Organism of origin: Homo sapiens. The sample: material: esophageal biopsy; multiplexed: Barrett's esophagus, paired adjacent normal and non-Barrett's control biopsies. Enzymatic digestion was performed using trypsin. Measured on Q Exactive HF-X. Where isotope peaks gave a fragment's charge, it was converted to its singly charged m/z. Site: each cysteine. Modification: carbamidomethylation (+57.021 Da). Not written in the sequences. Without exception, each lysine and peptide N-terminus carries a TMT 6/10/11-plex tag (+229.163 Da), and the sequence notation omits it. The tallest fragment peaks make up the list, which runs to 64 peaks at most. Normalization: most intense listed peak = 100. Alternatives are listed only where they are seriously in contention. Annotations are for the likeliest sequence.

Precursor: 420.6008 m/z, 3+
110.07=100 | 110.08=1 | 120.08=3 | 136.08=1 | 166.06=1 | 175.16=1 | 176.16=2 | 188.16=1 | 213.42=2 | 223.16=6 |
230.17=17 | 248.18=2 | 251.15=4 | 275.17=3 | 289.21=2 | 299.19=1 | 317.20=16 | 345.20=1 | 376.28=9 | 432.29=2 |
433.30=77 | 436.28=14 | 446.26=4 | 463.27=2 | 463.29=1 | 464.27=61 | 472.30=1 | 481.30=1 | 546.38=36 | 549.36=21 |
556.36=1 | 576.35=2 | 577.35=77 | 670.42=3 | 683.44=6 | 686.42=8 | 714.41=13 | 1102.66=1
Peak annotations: y1 +K at 376.28, y2 +G at 433.30, y3 +I at 546.38, y4 +H at 683.44, y6^2+ +FL at 472.30, b1 +S at 317.20, b2 +F at 464.27, b3 +L at 577.35, b4 +H at 714.41, b2-H2O at 446.26, a1 at 289.21, a2 at 436.28, a3 at 549.36, a4 at 686.42, internal LH-CO at 223.16, internal LH at 251.15, imm H at 110.07, imm F at 120.08, cleaved tag at 230.17
Best candidate: SFLHIGK
Probability: 99%
Other contenders: n/a
Elemental formula: C54[13C]8H100N12[15N]2O13; Bond coverage: 6 of 6; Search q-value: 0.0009; Source protein: GDP-mannose 4,6 dehydratase (GMDS, O60547); Location: 288-294; Taxon: Homo sapiens; Measured neutral mass: 1258.781 Da